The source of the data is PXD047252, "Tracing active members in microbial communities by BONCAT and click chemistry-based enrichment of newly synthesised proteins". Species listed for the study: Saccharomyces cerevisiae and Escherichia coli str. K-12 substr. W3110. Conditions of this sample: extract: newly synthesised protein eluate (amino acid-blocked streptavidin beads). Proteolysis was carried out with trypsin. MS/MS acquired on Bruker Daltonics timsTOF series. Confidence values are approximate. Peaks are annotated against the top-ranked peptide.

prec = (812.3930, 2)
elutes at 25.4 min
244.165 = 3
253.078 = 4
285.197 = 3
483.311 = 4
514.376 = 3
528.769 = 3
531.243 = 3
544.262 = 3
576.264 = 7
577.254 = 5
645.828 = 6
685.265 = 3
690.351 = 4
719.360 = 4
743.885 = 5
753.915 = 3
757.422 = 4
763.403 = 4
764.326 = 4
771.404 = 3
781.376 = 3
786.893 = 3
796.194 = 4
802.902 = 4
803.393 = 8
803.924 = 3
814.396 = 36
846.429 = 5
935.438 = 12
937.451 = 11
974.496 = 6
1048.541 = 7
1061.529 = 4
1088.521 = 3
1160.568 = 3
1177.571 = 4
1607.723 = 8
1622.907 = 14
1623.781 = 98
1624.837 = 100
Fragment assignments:
577.254: y5
935.438: y8 +TEK
1177.571: y10 +EI
645.828: y11^2 +I
719.360: y12^2 +F
576.264: b5
803.393: prec-H2O^2
1623.781: prec
Rank 1: GEFIEITEKDTEGR
Conf.: 85%
Mods: none | Formula: C69H110N18O27 | Calculated monoisotopic mass: 1622.7788 Da | Bond coverage: 6 of 13 | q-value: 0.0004 | Protein's organism: Escherichia coli | Observed mass: 1622.771 Da | Specificity: one end was not made by the enzyme | Order not fixed by the main ion series: G1-E2, T7-K9, D10-R14